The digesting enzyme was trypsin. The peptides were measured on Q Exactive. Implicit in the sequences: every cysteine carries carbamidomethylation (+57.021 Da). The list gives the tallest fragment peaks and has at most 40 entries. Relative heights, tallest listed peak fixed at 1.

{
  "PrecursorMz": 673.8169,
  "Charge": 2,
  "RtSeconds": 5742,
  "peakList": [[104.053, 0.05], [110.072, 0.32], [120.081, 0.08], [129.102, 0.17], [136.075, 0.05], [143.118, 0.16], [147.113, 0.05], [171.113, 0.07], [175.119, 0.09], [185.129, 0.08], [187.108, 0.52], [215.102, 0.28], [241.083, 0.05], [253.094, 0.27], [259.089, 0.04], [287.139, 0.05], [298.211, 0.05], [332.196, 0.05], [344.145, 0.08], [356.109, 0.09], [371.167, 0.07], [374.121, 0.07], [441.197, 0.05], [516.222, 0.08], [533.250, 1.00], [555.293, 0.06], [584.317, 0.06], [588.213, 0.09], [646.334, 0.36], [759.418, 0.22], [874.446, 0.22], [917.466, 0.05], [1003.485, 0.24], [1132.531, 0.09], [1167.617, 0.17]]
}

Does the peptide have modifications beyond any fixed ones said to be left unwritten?
No modification to report.

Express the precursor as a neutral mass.
1345.619 Da [(m/z − 1.00728) × 2].

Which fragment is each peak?
y4 533.250 | a2 187.108 | y5 646.334 | b2 215.102 | y8 1003.485 | y7 874.446 | y6 759.418 | b5 588.213 | internal-EED-H2O 356.109 | y1 175.119 | y9 1132.531 | b3 344.145 | y4-NH3 516.222 | internal-EED 374.121

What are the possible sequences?
DVEEDIIPTCR (99%)